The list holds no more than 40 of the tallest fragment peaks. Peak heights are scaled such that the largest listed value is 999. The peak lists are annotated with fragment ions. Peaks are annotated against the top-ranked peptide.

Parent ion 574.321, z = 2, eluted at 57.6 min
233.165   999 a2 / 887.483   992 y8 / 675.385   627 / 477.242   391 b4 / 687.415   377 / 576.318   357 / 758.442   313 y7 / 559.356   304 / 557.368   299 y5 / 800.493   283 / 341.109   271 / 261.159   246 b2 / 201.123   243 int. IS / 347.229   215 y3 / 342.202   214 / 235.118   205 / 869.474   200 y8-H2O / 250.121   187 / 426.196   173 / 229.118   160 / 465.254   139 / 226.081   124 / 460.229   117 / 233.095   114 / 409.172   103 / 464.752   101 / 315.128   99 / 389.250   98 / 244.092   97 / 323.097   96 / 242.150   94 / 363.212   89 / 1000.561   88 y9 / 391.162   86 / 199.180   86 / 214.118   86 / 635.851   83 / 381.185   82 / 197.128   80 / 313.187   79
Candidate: FLESNPISIK
Confidence in the match: 99%
Explained intensity: 44% | Bonds covered: 6 of 9 | Protein: Biotin carboxylase (accC, A0A0B6AAN4) | Position in protein: 440-449

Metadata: organism=Priestia megaterium NBRC 15308 = ATCC 14581. The sample: strain: NBRC 15308 (ATCC 14581). The enzyme used for digestion was trypsin. Spectrometer: Q Exactive.